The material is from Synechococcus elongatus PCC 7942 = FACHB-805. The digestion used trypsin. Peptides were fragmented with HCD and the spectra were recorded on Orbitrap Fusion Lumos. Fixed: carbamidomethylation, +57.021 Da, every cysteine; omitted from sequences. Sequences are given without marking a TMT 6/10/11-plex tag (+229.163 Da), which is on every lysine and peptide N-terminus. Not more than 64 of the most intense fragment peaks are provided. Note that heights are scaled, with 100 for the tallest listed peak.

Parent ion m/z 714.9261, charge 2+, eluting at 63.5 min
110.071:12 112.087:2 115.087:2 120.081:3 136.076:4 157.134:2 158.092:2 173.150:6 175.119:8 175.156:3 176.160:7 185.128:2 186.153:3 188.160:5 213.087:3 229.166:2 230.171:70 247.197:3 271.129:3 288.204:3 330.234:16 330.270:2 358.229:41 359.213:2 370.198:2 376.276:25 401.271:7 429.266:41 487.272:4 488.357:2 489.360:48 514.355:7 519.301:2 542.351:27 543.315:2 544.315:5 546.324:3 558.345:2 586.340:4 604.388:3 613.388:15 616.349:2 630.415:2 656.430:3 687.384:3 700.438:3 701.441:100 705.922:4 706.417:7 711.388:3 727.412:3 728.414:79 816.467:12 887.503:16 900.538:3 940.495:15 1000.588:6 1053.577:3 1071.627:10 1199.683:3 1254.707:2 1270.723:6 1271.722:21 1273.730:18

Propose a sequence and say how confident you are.
QAIADPDLK
Estimated confidence: 0.99
Also possible: nothing close

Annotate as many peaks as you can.
157.134 [int(AI-CO)], 185.128 [int(AI)], 213.087 [int(DP)], 230.171 [cleaved tag], 330.234 [a_1], 358.229 [b_1], 376.276 [y_1], 401.271 [a_2], 429.266 [b_2], 489.360 [y_2], 514.355 [a_3], 542.351 [b_3], 604.388 [y_3], 613.388 [b_4], 701.441 [y_4], 705.922 [prec-H2O 2+], 706.417 [prec-NH3 2+], 711.388 [b_5-NH3], 728.414 [b_5], 816.467 [y_5], 887.503 [y_6], 940.495 [b_7], 1000.588 [y_7], 1053.577 [b_8], 1071.627 [y_8]